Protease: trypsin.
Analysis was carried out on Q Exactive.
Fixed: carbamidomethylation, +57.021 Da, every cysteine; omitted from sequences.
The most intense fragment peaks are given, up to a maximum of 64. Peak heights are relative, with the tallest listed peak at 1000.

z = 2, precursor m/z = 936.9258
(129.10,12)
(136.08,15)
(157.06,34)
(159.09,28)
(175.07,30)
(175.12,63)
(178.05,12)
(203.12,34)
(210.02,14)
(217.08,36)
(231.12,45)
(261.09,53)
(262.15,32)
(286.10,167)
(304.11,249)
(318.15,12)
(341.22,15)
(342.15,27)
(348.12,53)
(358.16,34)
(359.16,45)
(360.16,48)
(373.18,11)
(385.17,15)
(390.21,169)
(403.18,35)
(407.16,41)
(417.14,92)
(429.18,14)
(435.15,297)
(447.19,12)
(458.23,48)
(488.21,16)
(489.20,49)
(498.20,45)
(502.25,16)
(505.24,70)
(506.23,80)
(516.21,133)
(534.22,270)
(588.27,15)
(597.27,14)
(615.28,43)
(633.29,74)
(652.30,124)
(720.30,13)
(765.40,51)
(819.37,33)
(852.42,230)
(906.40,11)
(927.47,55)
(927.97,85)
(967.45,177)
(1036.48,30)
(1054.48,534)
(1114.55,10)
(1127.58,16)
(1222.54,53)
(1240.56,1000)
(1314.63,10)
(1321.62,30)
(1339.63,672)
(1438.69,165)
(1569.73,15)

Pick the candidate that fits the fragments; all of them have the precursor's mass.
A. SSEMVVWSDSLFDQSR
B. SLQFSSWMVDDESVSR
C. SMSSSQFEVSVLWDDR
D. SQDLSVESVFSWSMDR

Candidate A.

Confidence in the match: high, 99%
Assigned peaks:
ion	m/z
b2-H2O	157.06
Imm-W	159.09
b2	175.07
y1	175.12
int MV-CO	203.12
int SE	217.08
int MV	231.12
int EM	261.09
y2	262.15
b3-H2O	286.10
b3	304.11
int EMV-H2O	342.15
int SEM	348.12
int EMV	360.16
y3-NH3	373.18
y3	390.21
int SDSL	403.18
a4	407.16
b4-H2O	417.14
b4	435.15
int SEMV	447.19
y4-NH3	488.21
y4	505.24
a5	506.23
b5-H2O	516.21
b5	534.22
b6-H2O	615.28
b6	633.29
y5	652.30
b7	819.37
y7	852.42
b8	906.40
y8	967.45
y9	1054.48
y10-H2O	1222.54
y10	1240.56
y11-H2O	1321.62
y11	1339.63
y12	1438.69
y13	1569.73